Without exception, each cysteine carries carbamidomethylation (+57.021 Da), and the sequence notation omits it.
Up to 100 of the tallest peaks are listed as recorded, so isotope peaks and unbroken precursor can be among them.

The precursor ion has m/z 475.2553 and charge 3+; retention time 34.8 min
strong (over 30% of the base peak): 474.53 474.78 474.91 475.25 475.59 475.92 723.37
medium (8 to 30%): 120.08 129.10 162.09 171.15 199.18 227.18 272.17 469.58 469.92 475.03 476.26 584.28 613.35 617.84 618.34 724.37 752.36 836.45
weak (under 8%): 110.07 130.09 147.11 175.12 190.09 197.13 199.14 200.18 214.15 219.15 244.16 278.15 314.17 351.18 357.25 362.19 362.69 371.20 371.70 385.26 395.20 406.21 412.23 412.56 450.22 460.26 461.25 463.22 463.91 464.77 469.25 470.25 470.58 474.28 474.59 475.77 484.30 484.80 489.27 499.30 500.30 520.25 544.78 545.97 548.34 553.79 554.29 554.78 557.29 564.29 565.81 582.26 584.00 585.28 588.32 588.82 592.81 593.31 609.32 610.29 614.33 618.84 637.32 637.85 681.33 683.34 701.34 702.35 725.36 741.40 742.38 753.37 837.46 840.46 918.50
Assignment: (+42.01)-FKEHVQNNLPR, near certain, 99%
Mods: acetylation on the N-terminus
Elemental formula: C63H98N20O18
Calculated mass: 1422.7368 Da
Bonds covered: 10 of 10
Protein: Pre-mRNA-processing factor 39 (PRPF39, Q86UA1)
Position in protein: 247-257
Organism: Homo sapiens
Order taken from the database: none
Explained peaks: 469.92 -> p-NH3³⁺ 13C; 617.84 -> y10²⁺; 120.08 -> F immonium; 272.17 -> y2; 618.34 -> y10²⁺ 13C; 613.35 -> y5; 162.09 -> a1; 469.58 -> p-NH3³⁺; 584.28 -> b4; 741.40 -> y6; 469.25 -> p-H2O³⁺; 499.30 -> y4; 470.25 -> p-NH3³⁺ 13C2; 412.23 -> y7-NH3²⁺; 110.07 -> H immonium; 385.26 -> y3; 618.84 -> y10²⁺ 13C2; 553.79 -> y9²⁺; 190.09 -> b1; 406.21 -> b6²⁺; 489.27 -> y8²⁺; 175.12 -> y1; 683.34 -> b5; 463.22 -> b7²⁺; 520.25 -> b8²⁺; 585.28 -> b4 13C; 544.78 -> y9-H2O²⁺; 840.46 -> y7; 609.32 -> y10-NH3²⁺; 371.20 -> y6²⁺; 470.58 -> p-NH3³⁺ 13C3

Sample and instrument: The sample was sourced from Homo sapiens. The protease used was trypsin. These are HCD spectra.